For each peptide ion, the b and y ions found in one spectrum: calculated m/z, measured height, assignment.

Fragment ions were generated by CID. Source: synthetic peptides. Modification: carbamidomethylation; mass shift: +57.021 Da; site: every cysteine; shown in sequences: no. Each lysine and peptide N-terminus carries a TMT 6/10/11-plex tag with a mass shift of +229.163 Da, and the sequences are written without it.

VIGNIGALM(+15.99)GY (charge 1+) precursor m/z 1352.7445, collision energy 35
Ion at 442.323, int. 90 "b2"
Ion at 499.222, int. 60 "y4"
Ion at 613.387, int. 400 "b4"
Ion at 627.281, int. 10 "y6"
Ion at 726.471, int. 539 "b5"
Ion at 740.365, int. 30 "y7"
Ion at 783.493, int. 310 "b6"
Ion at 854.408, int. 679 "y8"
Ion at 911.429, int. 40 "y9"
Ion at 967.614, int. 999 "b8"
Ion at 1024.513, int. 130 "y10"
Ion at 1114.649, int. 490 "b9"
Ion at 1171.671, int. 220 "b10"

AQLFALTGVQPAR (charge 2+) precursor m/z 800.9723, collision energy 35
Ion at 301.207, int. 340 "b1"
Ion at 343.209, int. 150 "y3"
Ion at 429.266, int. 719 "b2"
Ion at 471.267, int. 120 "y4"
Ion at 542.350, int. 569 "b3"
Ion at 570.336, int. 60 "y5"
Ion at 627.357, int. 410 "y6"
Ion at 689.418, int. 649 "b4"
Ion at 728.405, int. 519 "y7"
Ion at 760.456, int. 639 "b5"
Ion at 841.489, int. 470 "y8"
Ion at 873.540, int. 500 "b6"
Ion at 912.526, int. 709 "y9"
Ion at 974.587, int. 310 "b7"
Ion at 1031.609, int. 190 "b8"
Ion at 1059.595, int. 999 "y10"
Ion at 1130.677, int. 380 "b9"
Ion at 1172.679, int. 519 "y11"
Ion at 1258.736, int. 450 "b10"
Ion at 1300.737, int. 519 "y12"
Ion at 1355.788, int. 10 "b11"
Ion at 1426.826, int. 130 "b12"

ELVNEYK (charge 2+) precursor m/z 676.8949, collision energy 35
Ion at 359.213, int. 669 "b1"
Ion at 376.276, int. 340 "y1"
Ion at 391.716, int. 10 "y4 2+"
Ion at 472.297, int. 609 "b2"
Ion at 539.339, int. 869 "y2"
Ion at 571.365, int. 669 "b3"
Ion at 685.408, int. 210 "b4"
Ion at 782.425, int. 999 "y4"
Ion at 814.451, int. 659 "b5"
Ion at 881.493, int. 629 "y5"
Ion at 977.514, int. 250 "b6"
Ion at 994.577, int. 559 "y6"

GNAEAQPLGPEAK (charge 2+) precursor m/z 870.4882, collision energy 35
Ion at 287.192, int. 10 "b1"
Ion at 376.276, int. 90 "y1"
Ion at 401.235, int. 50 "b2"
Ion at 447.313, int. 170 "y2"
Ion at 472.272, int. 60 "b3"
Ion at 576.355, int. 10 "y3"
Ion at 601.314, int. 300 "b4"
Ion at 672.351, int. 250 "b5"
Ion at 673.408, int. 280 "y4"
Ion at 730.430, int. 410 "y5"
Ion at 800.410, int. 979 "b6"
Ion at 843.514, int. 70 "y6"
Ion at 897.463, int. 40 "b7"
Ion at 940.567, int. 999 "y7"
Ion at 1010.547, int. 230 "b8"
Ion at 1067.568, int. 130 "b9"
Ion at 1068.625, int. 100 "y8"
Ion at 1139.662, int. 180 "y9"
Ion at 1268.705, int. 40 "y10"
Ion at 1293.664, int. 90 "b11"
Ion at 1339.742, int. 20 "y11"
Ion at 1364.701, int. 60 "b12"

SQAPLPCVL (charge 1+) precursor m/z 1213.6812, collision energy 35
Ion at 445.261, int. 170 "b2"
Ion at 488.254, int. 260 "y4"
Ion at 516.298, int. 420 "b3"
Ion at 613.351, int. 140 "b4"
Ion at 698.391, int. 420 "y6"
Ion at 726.435, int. 999 "b5"
Ion at 769.428, int. 70 "y7"
Ion at 823.488, int. 20 "b6"
Ion at 897.486, int. 20 "y8"
Ion at 983.518, int. 270 "b7"
Ion at 1082.587, int. 529 "b8"

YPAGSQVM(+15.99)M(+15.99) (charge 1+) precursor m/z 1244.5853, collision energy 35
Ion at 393.234, int. 62 "b1"
Ion at 490.286, int. 10 "b2"
Ion at 540.216, int. 104 "y4"
Ion at 561.323, int. 125 "b3"
Ion at 618.345, int. 62 "b4"
Ion at 684.269, int. 21 "y6"
Ion at 705.377, int. 125 "b5"
Ion at 833.435, int. 364 "b6"
Ion at 852.359, int. 999 "y8"
Ion at 932.504, int. 739 "b7"
Ion at 1079.539, int. 448 "b8"

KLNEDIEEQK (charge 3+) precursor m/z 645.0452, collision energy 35
Ion at 188.642, int. 10 "y1 2+"
Ion at 294.218, int. 20 "b1 2+"
Ion at 350.760, int. 20 "b2 2+"
Ion at 376.276, int. 190 "y1"
Ion at 407.781, int. 70 "b3 2+"
Ion at 472.302, int. 130 "b4 2+"
Ion at 504.334, int. 120 "y2"
Ion at 529.816, int. 999 "b5 2+"
Ion at 560.290, int. 10 "y7 2+"
Ion at 586.358, int. 220 "b6 2+"
Ion at 587.428, int. 40 "b1"
Ion at 617.312, int. 60 "y8 2+"
Ion at 633.377, int. 220 "y3"
Ion at 650.879, int. 40 "b7 2+"
Ion at 715.401, int. 210 "b8 2+"
Ion at 762.419, int. 130 "y4"
Ion at 779.430, int. 70 "b9 2+"
Ion at 814.555, int. 10 "b3"
Ion at 875.504, int. 210 "y5"
Ion at 943.598, int. 10 "b4"
Ion at 990.531, int. 30 "y6"
Ion at 1058.625, int. 30 "b5"

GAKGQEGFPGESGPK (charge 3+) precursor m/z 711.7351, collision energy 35
Ion at 358.229, int. 20 "b2"
Ion at 376.276, int. 70 "y1"
Ion at 386.758, int. 30 "b4 2+"
Ion at 450.753, int. 200 "y7 2+"
Ion at 473.328, int. 120 "y2"
Ion at 515.308, int. 200 "b6 2+"
Ion at 524.287, int. 40 "y8 2+"
Ion at 530.350, int. 130 "y3"
Ion at 543.819, int. 150 "b7 2+"
Ion at 617.382, int. 999 "y4"
Ion at 665.880, int. 30 "b9 2+"
Ion at 681.349, int. 50 "y11 2+"
Ion at 694.390, int. 170 "b10 2+"
Ion at 746.425, int. 60 "y5"
Ion at 758.912, int. 150 "b11 2+"
Ion at 772.508, int. 10 "b4"
Ion at 802.428, int. 90 "b12 2+"
Ion at 803.446, int. 100 "y6"
Ion at 830.938, int. 70 "b13 2+"
Ion at 879.465, int. 30 "b14 2+"
Ion at 888.488, int. 20 "y13 2+"
Ion at 900.567, int. 400 "b5"
Ion at 924.007, int. 30 "y14 2+"
Ion at 1029.609, int. 20 "b6"
Ion at 1047.567, int. 20 "y8"
Ion at 1086.631, int. 20 "b7"
Ion at 1104.589, int. 50 "y9"
Ion at 1233.699, int. 110 "b8"